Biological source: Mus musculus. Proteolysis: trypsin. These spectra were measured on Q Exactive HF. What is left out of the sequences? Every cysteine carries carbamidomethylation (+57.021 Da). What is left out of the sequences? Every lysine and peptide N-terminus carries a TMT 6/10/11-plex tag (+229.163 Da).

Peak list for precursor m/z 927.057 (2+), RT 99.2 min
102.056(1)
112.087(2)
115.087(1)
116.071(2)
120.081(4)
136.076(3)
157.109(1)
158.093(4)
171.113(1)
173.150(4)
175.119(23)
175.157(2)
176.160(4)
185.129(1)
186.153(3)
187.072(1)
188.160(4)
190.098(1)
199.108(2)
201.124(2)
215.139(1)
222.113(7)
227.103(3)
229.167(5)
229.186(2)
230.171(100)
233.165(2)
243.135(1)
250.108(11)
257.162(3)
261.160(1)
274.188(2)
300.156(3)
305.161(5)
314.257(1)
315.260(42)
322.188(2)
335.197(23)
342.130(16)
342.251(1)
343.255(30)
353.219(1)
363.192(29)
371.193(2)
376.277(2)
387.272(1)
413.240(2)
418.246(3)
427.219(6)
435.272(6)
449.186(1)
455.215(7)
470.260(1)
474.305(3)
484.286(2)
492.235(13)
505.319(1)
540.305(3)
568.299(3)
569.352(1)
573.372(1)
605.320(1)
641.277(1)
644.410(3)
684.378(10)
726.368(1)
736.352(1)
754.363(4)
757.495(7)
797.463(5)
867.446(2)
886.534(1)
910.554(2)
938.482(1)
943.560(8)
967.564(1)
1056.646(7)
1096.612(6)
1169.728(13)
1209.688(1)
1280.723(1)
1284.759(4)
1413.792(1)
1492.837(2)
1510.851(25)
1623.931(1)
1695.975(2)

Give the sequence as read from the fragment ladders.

The precursor has m/z 927.057 and charge 2+, which gives a neutral mass of 1852.099 Da.

y series read C-terminus first; origin at water plus a proton (19.018):
y1 175.119: +156.101 = R
y2 274.188: +99.069 = V
y3 387.272: +113.084 = L/I
y4 474.305: +87.033 = S
y5 573.372: +99.067 = V
y6 644.410: +71.038 = A
y7 757.495: +113.085 = L/I
y8 886.534: +129.039 = E
y9 943.560: +57.026 = G
y10 1056.646: +113.086 = L/I
y11 1169.728: +113.082 = L/I
y12 1284.759: +115.031 = D
y13 1413.792: +129.033 = E
y14 1510.851: +97.059 = P
Gap from the last y ion to MH+: 342.26 = L/I with the terminal +229.16

b series | from N-terminus | start H+ (1.007):
b1 343.255: +342.248 = L/I with the terminal +229.16
b3 569.352: +226.097 = possibly E + P
b4 684.378: +115.026 = D
b5 797.463: +113.085 = L/I
b6 910.554: +113.091 = L/I
b7 967.564: +57.010 = G
b8 1096.612: +129.048 = E
b9 1209.688: +113.076 = L/I
b10 1280.723: +71.035 = A

Calculated mass 1852.087 Da; matched peptide IPEDILGEIAVSIVR. The steps do not tell L from I, so the letters chosen there are not shown by the ladders.

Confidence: almost certain, 99%
Assignments: whole tag (230.171) | a1+ (315.260) | b1+ (343.255) | y14+ (1510.851) | y1+ (175.119) | int PED (342.130) | y11+ (1169.728) | b4+ (684.378) | y9+ (943.560) | y10+ (1056.646) | int PEDI (455.215) | y7+ (757.495) | b8+ (1096.612) | b5+ (797.463) | y1-NH3+ (158.093) | y12+ (1284.759) | y2-NH3+ (257.162) | int PEDIL (568.299) | int LGE (300.156) | y6+ (644.410) | y4+ (474.305) | immonium R-NH3 (112.087) | b6+ (910.554) | int GEIA (371.193) | y2+ (274.188) | y14-H2O+ (1492.837) | int ILGE (413.240) | b3+ (569.352) | y8+ (886.534) | b7+ (967.564) | immonium E (102.056) | y13+ (1413.792) | y3+ (387.272) | y1-H2O+ (157.109) | b9+ (1209.688) | y5+ (573.372) | b10+ (1280.723)